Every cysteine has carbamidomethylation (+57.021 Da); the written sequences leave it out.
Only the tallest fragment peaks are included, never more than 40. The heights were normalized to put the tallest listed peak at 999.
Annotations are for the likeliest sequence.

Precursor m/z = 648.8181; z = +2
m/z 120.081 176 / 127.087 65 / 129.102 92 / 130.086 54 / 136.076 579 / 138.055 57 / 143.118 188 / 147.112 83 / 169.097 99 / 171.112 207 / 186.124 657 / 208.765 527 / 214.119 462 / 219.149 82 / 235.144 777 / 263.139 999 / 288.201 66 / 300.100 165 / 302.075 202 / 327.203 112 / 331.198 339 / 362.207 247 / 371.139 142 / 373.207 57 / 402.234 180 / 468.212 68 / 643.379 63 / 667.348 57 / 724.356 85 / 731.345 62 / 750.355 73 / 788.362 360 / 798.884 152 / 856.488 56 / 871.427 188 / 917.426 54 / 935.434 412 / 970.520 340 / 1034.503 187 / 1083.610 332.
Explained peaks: {"y1 +K": 147.112, "y3 +PE": 373.207, "y6 +PNM[Oxidation]": 731.345, "y7 +G": 788.362, "y8 +F": 935.434, "y8^2+": 468.212, "y9 +V": 1034.503, "b2 +VY": 263.139, "b3 +V": 362.207, "y1-H2O": 129.102, "y1-NH3": 130.086, "y8-CH4SO": 871.427, "y8-H2O": 917.426, "a2": 235.144, "F immonium": 120.081, "Y immonium": 136.076}
Sequence: VYVFGPNM[Oxidation]PEK (confident)
Modified residues: oxidation on M8
Chemical formula: C60H89N13O17S
Error: -0.3 ppm
Bond coverage: 6 of 10
From protein: Beta-1,6-galactofuranosyltransferase (BSQ49_04000, A0A3Q8C968)
Location: 190-200
Residues whose order the peaks leave open: V1-Y2, P6-M8, P9-E10

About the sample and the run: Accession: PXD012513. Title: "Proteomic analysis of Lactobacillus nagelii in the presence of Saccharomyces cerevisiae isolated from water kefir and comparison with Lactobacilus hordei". Recorded for this sample: organism: Liquorilactobacillus hordei; strain: TMW 1.1822; material: whole culture cells; treatment: none (single culture); time: 10 hour; medium: water kefir medium. Digestion was done with trypsin. Precursors were fragmented using HCD; instrument: Q Exactive HF.